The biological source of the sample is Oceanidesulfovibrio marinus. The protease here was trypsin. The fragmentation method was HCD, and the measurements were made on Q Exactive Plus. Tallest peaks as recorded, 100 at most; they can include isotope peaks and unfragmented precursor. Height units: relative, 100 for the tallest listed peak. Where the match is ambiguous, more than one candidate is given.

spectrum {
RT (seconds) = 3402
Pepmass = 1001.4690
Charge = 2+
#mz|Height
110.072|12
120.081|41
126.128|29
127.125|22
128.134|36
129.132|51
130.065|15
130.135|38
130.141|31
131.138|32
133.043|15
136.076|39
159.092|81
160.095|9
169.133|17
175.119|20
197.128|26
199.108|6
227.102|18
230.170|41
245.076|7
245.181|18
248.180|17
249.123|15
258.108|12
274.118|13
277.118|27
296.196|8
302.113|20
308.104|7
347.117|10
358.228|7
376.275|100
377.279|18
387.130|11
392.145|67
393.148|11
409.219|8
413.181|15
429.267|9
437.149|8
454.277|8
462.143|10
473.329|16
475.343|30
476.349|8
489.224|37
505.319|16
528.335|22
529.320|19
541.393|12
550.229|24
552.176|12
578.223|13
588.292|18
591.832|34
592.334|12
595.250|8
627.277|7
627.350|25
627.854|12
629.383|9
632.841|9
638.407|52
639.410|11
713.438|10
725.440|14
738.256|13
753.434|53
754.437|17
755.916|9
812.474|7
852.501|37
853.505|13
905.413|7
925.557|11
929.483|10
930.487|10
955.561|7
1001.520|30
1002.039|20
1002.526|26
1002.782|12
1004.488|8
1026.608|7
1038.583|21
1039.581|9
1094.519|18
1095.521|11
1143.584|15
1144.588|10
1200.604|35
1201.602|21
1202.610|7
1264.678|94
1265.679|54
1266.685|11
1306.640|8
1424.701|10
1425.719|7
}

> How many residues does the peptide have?
13 residues in total.

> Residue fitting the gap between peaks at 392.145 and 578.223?
The gap comes to 186.078. The residue that fits is tryptophan (W), residue mass 186.079.

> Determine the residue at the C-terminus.
Lysine, K.

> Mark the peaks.
376.275 is y1 +K[+229.1629]; 475.343 is y2 +V; 638.407 is y3 +Y; 753.434 is y4 +D; 852.501 is y5 +V; 1038.583 is y6 +W; 1264.678 is y8 +PE; 632.841 is y8²⁺; 1424.701 is y9 +C[+57.0215]; 277.118 is b2 +FE; 392.145 is b3 +D; 578.223 is b4 +W; 738.256 is b5 +C[+57.0215]; 249.123 is a2; 550.229 is a4; 199.108 is internal PE-CO; 227.102 is internal PE; 245.076 is internal ED; 274.118 is internal DW-CO; 302.113 is internal DW; 347.117 is internal WC[+57.0215]; 387.130 is internal C[+57.0215]PE; 413.181 is internal PEW; 462.143 is internal DWC[+57.0215]; 627.277 is internal PEWVD; 120.081 is imm F; 133.043 is imm C(cam); 136.076 is imm Y; 159.092 is imm W; 230.170 is cleaved tag; 126.128 is tag reporter; 127.125 is tag reporter; 128.134 is tag reporter; 129.132 is tag reporter; 130.135 is tag reporter; 130.141 is tag reporter; 131.138 is tag reporter; 160.095 is imm W iso1; 377.279 is y1 iso1; 393.148 is b3 iso1; 476.349 is y2 iso1; 639.410 is y3 iso1; 754.437 is y4 iso1; 853.505 is y5 iso1; 1039.581 is y6 iso1; 1265.679 is y8 iso1; 1266.685 is y8 iso2

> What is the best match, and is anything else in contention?
FEDWC[+57.0215]PEWVDYVK[+229.1629]
ID confidence: very high, 99%
Other possibilities: none close

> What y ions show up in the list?
y1, y2, y3, y4, y5, y6, y8 and y9.

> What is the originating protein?
Sulfite reductase (tusE, A0A6P1ZFL0), residues 22 to 34.

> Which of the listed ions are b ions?
b2, b3, b4 and b5.

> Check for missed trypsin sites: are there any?
Count: 0.